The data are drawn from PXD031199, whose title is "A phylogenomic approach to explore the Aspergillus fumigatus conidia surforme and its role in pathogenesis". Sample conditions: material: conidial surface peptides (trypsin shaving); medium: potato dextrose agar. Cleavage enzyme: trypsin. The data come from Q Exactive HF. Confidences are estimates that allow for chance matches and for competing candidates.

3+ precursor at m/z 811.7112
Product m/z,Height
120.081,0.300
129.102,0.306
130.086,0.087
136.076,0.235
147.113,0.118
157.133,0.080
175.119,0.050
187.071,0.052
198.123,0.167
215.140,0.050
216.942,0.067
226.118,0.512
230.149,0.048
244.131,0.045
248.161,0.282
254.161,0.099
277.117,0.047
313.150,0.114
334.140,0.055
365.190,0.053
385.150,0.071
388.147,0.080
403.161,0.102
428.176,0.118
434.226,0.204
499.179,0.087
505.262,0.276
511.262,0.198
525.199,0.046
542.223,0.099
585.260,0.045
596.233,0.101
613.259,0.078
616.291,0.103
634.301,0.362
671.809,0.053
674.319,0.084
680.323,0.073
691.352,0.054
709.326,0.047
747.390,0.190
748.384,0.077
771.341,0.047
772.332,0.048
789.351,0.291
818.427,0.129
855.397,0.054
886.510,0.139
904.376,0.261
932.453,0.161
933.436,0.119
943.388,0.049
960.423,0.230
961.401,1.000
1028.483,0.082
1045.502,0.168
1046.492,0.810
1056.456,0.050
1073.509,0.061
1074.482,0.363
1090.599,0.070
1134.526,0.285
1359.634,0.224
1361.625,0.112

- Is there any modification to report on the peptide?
  Yes, deamidation on N8.

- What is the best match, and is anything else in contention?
  PRGAEYDN(deam)GIPQSDNAIEAGETK - 0.99

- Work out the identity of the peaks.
  y1-18: 129.102
y1-17: 130.086
Y immonium: 136.076
y1: 147.113
internal GE: 187.071
internal PQ-28: 198.123
internal PQ: 226.118
y2-18: 230.149
y5-18^2+: 244.131
y2: 248.161
b2: 254.161
internal PQS: 313.150
b4-17: 365.190
internal SDNA: 388.147
internal PQSD: 428.176
y4: 434.226
y5: 505.262
b5: 511.262
internal PQSDN: 542.223
internal PQSDNA: 613.259
y6-18: 616.291
y6: 634.301
y13-17^2+: 671.809
b6: 674.319
y13^2+: 680.323
y7: 747.390
b7-18: 771.341
b7-17: 772.332
b7: 789.351
y8: 818.427
b8: 904.376
b9-18: 943.388
b9: 961.401
a10: 1046.492
b10: 1074.482
y11: 1134.526
y13: 1359.634

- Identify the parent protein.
  Uncharacterized protein (Aud_006561, A0A8H3NP18, Aspergillus udagawae), residues 2 to 24 (not unique: other genes encoding it, 3).

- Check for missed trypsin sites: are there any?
  1 skipped, after R2.

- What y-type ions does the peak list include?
  y1, y2, y4, y5, y6, y7, y8, y11 and y13.

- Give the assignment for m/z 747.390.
  The peak at m/z 747.390 comes from y7, that is, the last 7 residues (IEAGETK), charge 1+.